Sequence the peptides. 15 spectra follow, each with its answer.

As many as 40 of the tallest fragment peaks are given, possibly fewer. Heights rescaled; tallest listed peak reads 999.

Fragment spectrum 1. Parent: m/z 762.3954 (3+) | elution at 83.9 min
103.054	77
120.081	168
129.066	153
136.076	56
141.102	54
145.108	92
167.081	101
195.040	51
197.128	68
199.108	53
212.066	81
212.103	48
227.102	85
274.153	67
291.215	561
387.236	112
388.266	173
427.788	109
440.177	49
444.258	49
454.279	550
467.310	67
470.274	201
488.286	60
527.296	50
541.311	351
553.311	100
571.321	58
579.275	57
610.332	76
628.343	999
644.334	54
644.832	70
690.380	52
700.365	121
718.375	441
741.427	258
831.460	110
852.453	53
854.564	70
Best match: (itraq4)-ELTTEIDNNIEQISSYK(itraq4)
Posterior probability: 0.99
Fragment matches:
ion	m/z
immonium Y	136.08
tag ion	145.11
b(1)+	274.15
y(1)+	291.22
b(2)+	387.24
y(2)+	454.28
b(3)-H2O+	470.27
b(3)+	488.29
y(3)+	541.31
b(4)-H2O+	571.32
y(4)-H2O+	610.33
y(4)+	628.34
a(5)+	690.38
b(5)-H2O+	700.37
b(5)+	718.38
y(5)+	741.43
b(6)+	831.46
y(6)-NH3+	852.45

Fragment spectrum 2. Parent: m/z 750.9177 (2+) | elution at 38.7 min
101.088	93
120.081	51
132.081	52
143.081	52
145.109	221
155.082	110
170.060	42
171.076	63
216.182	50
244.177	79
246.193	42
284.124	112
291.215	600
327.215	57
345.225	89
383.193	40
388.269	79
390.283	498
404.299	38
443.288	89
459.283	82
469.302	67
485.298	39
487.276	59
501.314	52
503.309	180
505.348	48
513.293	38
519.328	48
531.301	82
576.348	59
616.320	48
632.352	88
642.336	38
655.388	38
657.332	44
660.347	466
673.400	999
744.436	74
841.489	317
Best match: (itraq4)-VTWEPAPGEVK(itraq4)
Posterior probability: 0.99
Fragment matches:
ion	m/z
tag ion	145.11
int(PG)	155.08
a(1)+	216.18
b(1)+	244.18
int(PGE)	284.12
y(1)+	291.22
b(2)-H2O+	327.22
b(2)+	345.23
int(PGEV)	383.19
y(2)+	390.28
y(3)-H2O+	501.31
a(3)+	503.31
b(3)-H2O+	513.29
y(3)+	519.33
b(3)+	531.30
y(4)+	576.35
a(4)+	632.35
b(4)-H2O+	642.34
y(5)-H2O+	655.39
b(4)+	660.35
y(5)+	673.40
y(6)+	744.44
y(7)+	841.49

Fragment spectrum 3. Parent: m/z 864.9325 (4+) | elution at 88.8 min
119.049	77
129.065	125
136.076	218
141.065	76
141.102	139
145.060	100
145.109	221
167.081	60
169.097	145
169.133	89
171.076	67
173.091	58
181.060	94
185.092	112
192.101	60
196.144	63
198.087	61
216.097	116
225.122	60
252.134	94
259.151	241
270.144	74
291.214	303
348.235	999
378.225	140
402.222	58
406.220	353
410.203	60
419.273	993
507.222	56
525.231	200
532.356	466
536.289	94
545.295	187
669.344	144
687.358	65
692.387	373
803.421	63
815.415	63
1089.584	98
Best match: (itraq4)-NFPPSQDASGDLYTTSSQLTLPATQC(cam)LAGK(itraq4)
Posterior probability: 0.90
Fragment matches:
ion	m/z
int(AG)	129.07
immonium Y	136.08
int(PA-CO)	141.10
int(SG)	145.06
tag ion	145.11
int(PS-H2O)	167.08
int(PA)	169.10
int(AT)	173.09
int(PS)	185.09
int(SQ-H2O)	198.09
int(SQ)	216.10
int(PAT-H2O)	252.13
b(1)+	259.15
int(PAT)	270.14
y(1)+	291.21
y(2)+	348.24
a(2)+	378.23
b(2)+	406.22
int(PPSQ)	410.20
y(3)+	419.27
int(PPSQD)	525.23
y(4)+	532.36
y(9)-H2O++	536.29
y(9)++	545.30
b(5)-H2O+	669.34
b(5)+	687.36
y(5)+	692.39
y(6)-NH3+	803.42
b(6)+	815.42
y(9)+	1089.58

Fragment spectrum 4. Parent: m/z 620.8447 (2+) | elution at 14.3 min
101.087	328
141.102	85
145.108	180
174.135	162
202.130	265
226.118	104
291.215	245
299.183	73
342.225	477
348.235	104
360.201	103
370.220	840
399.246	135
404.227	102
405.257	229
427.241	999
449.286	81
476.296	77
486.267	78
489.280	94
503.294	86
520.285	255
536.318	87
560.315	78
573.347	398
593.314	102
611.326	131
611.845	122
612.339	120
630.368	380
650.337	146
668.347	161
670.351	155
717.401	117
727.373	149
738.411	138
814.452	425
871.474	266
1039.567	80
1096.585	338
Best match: (itraq4)-STAVTTSSAK(itraq4)
Posterior probability: 0.90
Fragment matches:
ion	m/z
tag ion	145.11
y(1)+	291.22
b(3)+	404.23
y(3)+	449.29
b(4)+	503.29
y(4)+	536.32
precursor-H2O++	611.85
precursor-NH3++	612.34
y(6)+	738.41

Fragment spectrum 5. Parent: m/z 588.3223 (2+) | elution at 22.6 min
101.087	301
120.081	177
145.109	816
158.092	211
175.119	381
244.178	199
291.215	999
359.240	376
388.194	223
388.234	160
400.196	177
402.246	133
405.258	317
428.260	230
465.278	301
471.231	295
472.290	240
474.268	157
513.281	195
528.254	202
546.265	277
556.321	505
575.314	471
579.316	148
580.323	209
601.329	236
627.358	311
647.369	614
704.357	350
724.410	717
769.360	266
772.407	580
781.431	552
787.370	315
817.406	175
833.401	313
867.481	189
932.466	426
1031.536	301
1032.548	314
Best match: (itraq4)-VVEESELAR
Posterior probability: 0.99
Fragment matches:
ion	m/z
tag ion	145.11
y(1)-NH3+	158.09
y(1)+	175.12
b(1)+	244.18
y(3)+	359.24
b(3)+	472.29
y(5)+	575.31
precursor-H2O++	579.32
b(4)+	601.33
y(6)+	704.36
b(6)+	817.41
y(7)+	833.40
y(8)+	932.47

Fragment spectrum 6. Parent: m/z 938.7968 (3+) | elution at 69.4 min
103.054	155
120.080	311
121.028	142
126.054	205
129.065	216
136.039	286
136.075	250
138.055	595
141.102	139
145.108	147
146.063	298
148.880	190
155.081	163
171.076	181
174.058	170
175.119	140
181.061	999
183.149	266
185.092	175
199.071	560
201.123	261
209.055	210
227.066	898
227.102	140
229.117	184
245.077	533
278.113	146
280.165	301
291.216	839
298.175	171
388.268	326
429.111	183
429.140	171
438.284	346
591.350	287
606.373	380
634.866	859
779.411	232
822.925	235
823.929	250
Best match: (ac)-MEDLDQSPLVSSSDSPPRPQPAFK(itraq4)
Posterior probability: 0.90
Fragment matches:
ion	m/z
immonium F	120.08
a(1)+	146.06
b(1)+	174.06
int(SPL-H2O)	280.17
y(1)+	291.22
int(SPL)	298.18
y(2)+	438.28
y(9)++	591.35
y(4)+	606.37
y(10)++	634.87
y(13)++	779.41
y(14)++	822.93

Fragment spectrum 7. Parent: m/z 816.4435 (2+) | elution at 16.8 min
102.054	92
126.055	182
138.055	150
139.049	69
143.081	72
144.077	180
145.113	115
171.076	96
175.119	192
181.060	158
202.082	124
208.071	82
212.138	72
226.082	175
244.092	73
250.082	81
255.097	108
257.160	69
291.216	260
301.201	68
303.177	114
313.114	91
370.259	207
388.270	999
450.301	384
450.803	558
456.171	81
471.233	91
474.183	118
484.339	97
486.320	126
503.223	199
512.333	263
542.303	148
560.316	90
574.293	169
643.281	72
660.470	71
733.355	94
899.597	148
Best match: (ac)-TENSTSAPAAK(itraq4)PK(itraq4)
Posterior probability: 0.90
Fragment matches:
ion	m/z
immonium E	102.05
b(2)-H2O+	255.10
y(1)+	291.22
y(2)-H2O+	370.26
y(2)+	388.27
y(6)++	450.30
b(4)-H2O+	456.17
b(4)+	474.18
int(PAAK(itraq4))	512.33
y(3)+	660.47
y(6)+	899.60

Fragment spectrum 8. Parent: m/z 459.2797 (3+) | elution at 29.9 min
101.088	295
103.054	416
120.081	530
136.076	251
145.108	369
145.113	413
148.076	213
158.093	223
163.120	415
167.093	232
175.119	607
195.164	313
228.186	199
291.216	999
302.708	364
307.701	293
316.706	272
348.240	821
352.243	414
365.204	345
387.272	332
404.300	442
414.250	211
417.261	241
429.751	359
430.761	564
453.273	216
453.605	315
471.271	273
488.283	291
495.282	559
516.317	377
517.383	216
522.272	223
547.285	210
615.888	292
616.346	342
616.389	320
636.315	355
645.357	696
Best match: (itraq4)-K(itraq4)QSVEEIVR
Posterior probability: 0.99
Fragment matches:
ion	m/z
y(1)-NH3+	158.09
y(1)+	175.12
b(3)-H2O++	307.70
b(3)++	316.71
y(3)+	387.27
b(5)++	430.76
precursor-H2O+++	453.27
precursor-NH3+++	453.61
b(6)++	495.28
y(4)+	516.32
y(5)+	645.36

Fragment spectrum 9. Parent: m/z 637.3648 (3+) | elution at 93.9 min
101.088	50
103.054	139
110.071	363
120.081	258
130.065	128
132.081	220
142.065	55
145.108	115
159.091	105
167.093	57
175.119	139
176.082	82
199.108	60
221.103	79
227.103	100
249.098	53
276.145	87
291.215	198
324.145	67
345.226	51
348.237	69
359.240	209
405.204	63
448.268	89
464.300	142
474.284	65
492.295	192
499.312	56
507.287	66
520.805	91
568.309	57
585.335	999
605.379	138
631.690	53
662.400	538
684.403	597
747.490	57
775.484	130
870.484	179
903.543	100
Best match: (itraq4)-VTFLGLQHWVPELAR
Posterior probability: 0.99
Fragment matches:
ion	m/z
immonium H	110.07
immonium F	120.08
tag ion	145.11
immonium W	159.09
y(1)+	175.12
int(PE-CO)	199.11
int(PE)	227.10
int(HW)	324.15
b(2)+	345.23
y(3)+	359.24
a(3)+	464.30
b(3)-H2O+	474.28
b(3)+	492.30
b(8)++	520.81
y(9)++	568.31
y(5)+	585.34
b(4)+	605.38
precursor-NH3+++	631.69
b(5)+	662.40
y(6)+	684.40
a(6)+	747.49
b(6)+	775.48
y(7)+	870.48
b(7)+	903.54

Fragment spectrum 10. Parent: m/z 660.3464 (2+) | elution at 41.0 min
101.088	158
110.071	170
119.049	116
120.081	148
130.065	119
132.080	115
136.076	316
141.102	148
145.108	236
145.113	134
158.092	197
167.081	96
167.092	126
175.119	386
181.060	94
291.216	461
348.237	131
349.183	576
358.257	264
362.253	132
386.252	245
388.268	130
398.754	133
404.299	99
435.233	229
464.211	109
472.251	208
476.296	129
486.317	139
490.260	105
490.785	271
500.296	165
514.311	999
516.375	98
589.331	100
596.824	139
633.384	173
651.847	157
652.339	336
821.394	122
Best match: (itraq4)-INQGWLDSSR
Posterior probability: 0.90
Fragment matches:
ion	m/z
tag ion	145.11
y(1)-NH3+	158.09
y(1)+	175.12
y(3)+	349.18
y(4)+	464.21
b(3)+	500.30

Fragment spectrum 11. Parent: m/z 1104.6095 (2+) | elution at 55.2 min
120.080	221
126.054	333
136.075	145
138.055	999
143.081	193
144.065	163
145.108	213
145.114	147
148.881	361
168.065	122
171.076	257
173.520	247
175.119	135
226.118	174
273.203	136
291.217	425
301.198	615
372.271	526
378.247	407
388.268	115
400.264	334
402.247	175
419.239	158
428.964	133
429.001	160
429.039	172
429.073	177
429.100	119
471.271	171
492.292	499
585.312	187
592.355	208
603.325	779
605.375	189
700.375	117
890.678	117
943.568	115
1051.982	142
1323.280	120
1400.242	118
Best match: (itraq4)-LSGSNPYTTVTPQIINSK(itraq4)
Posterior probability: 0.90
Fragment matches:
ion	m/z
immonium Y	136.08
tag ion	145.11
y(1)-H2O+	273.20
y(1)+	291.22
y(2)+	378.25
b(3)+	402.25
b(4)-H2O+	471.27
y(3)+	492.29
b(5)-H2O+	585.31
b(5)+	603.33
y(4)+	605.38
b(6)+	700.38
y(7)+	943.57

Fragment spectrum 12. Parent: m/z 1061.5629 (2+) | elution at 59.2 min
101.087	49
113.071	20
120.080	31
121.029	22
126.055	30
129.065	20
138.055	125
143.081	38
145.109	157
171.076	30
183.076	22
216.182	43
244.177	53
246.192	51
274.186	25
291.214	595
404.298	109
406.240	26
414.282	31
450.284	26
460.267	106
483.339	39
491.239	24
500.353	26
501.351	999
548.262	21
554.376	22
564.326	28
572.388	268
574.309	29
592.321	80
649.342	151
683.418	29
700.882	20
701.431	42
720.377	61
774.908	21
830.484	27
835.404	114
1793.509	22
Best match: (itraq4)-VFSNGADLSGVTEEAPLK(itraq4)
Posterior probability: 0.99
Fragment matches:
ion	m/z
immonium F	120.08
int(GA)	129.07
tag ion	145.11
a(1)+	216.18
b(1)+	244.18
y(1)-NH3+	274.19
y(1)+	291.21
y(2)+	404.30
a(3)+	450.28
b(3)-H2O+	460.27
y(3)-H2O+	483.34
y(3)+	501.35
y(4)-H2O+	554.38
a(4)+	564.33
y(4)+	572.39
b(4)-H2O+	574.31
b(4)+	592.32
b(5)+	649.34
y(5)-H2O+	683.42
y(5)+	701.43
b(6)+	720.38
b(7)+	835.40

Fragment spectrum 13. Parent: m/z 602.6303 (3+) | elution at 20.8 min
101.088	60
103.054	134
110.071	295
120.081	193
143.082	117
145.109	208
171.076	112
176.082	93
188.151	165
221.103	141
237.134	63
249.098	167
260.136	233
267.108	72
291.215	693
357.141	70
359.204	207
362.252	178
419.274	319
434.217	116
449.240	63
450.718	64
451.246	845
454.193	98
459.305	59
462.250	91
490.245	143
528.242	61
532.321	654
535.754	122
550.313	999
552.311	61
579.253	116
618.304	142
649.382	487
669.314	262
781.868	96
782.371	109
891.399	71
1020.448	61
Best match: (itraq4)-DVMQGTDEHVVC(cam)K(itraq4)
Posterior probability: 0.99
Fragment matches:
ion	m/z
immonium H	110.07
tag ion	145.11
int(HV)	237.13
int(EH-H2O)	249.10
b(1)+	260.14
int(EH)	267.11
y(1)+	291.22
b(2)+	359.20
y(2)-NH3+	434.22
y(6)-H2O++	449.24
y(2)+	451.25
a(3)+	462.25
b(3)+	490.25
y(3)+	550.31
b(9)++	579.25
b(4)+	618.30
y(4)+	649.38
b(11)-H2O++	669.31
b(7)+	891.40
b(8)+	1020.45

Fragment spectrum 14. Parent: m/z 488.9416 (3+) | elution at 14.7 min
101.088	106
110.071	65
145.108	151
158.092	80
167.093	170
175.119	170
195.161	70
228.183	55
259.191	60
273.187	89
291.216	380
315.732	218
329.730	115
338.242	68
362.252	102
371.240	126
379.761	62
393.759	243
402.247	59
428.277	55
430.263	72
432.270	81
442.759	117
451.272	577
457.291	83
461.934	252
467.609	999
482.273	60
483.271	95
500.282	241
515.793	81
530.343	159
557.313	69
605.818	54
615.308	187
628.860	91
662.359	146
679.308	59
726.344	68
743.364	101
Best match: (itraq4)-K(itraq4)QLQDEM(ox)LR
Posterior probability: 0.99
Fragment matches:
ion	m/z
tag ion	145.11
y(1)-NH3+	158.09
y(1)+	175.12
b(2)++	273.19
b(3)++	329.73
y(3)-CH4SO+	371.24
b(4)++	393.76
b(5)-NH3++	442.76
b(5)++	451.27
precursor-CH4SO+++	467.61
precursor-NH3+++	483.27
y(4)-CH4SO+	500.28
b(6)++	515.79
y(5)-CH4SO+	615.31
y(5)+	679.31

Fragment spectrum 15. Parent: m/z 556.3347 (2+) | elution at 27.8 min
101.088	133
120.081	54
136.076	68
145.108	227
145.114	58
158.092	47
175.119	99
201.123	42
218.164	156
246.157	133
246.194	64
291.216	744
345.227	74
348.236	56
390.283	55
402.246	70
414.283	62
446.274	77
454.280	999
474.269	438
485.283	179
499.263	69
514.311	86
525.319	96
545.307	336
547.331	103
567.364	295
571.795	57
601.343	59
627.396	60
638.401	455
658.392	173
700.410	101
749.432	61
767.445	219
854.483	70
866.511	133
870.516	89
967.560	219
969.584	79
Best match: (itraq4)-TVEALYK(itraq4)
Posterior probability: 0.99
Fragment matches:
ion	m/z
immonium Y	136.08
tag ion	145.11
a(1)+	218.16
b(1)+	246.16
y(1)+	291.22
b(2)+	345.23
a(3)+	446.27
y(2)+	454.28
b(3)+	474.27
b(4)+	545.31
precursor-H2O++	547.33
y(3)+	567.36
y(4)+	638.40
b(5)+	658.39
y(5)-H2O+	749.43
y(5)+	767.45
y(6)+	866.51

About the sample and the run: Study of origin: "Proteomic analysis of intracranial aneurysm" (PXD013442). This sample is of Homo sapiens origin. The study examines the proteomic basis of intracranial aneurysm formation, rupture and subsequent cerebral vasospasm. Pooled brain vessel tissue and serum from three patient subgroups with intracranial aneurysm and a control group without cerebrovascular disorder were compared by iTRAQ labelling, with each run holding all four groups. Conditions of this sample: material: brain vessel tissue; groups in itraq mix: control and three intracranial aneurysm subgroups (pooled). The protease used was trypsin. Run on LTQ Orbitrap, fragmented with HCD.